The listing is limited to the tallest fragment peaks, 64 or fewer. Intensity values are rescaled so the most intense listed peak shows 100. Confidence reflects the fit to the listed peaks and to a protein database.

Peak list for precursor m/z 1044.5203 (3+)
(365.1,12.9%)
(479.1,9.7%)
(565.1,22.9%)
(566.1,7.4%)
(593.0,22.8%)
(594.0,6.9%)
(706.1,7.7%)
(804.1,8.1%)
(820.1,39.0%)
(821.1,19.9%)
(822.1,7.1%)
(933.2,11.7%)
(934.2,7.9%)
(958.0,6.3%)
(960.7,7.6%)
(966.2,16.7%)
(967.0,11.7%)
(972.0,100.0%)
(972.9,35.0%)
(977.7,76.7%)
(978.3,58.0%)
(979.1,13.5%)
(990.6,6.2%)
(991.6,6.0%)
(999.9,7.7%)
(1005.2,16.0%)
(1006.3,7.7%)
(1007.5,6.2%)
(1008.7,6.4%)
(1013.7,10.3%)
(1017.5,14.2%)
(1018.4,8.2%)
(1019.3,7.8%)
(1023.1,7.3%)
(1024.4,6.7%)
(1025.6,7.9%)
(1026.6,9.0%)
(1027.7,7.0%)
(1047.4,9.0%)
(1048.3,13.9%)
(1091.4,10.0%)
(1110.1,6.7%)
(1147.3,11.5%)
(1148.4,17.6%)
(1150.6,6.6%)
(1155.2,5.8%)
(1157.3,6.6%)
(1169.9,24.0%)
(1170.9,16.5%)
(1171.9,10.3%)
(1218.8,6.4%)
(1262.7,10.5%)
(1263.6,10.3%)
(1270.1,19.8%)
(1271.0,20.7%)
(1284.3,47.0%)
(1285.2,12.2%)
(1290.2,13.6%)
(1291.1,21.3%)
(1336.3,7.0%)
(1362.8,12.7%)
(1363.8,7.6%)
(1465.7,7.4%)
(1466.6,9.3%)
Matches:
1. TVPPAVPGIMFLSGGQSEEEATLNLNAM[Oxidation]NK: 0.90
Mods: oxidation on M28
Formula: C135H219N35O46S2
Theoretical neutral mass: 3130.5315 Da
Precursor mass error: +2.4 ppm
Backbone bonds with an ion: 10 of 29
Matched peaks:
ion	m/z
y4	479.1
y5	593.0
y6	706.1
y7	820.1
y8	933.2
y21(2+)	1150.6
y24(2+)	1284.3
y28(2+)	1466.6
b6	565.1
b20(2+)	1013.7
b25(2+)	1270.1
b27(2+)	1362.8
b23-18(2+)	1147.3
b6+i	566.1
y5+i	594.0
y7+i	821.1
y8+i	934.2

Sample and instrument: Proteins were cut into peptides with trypsin. Acquired with CID fragmentation. Fragment m/z values are accurate only to about 0.5.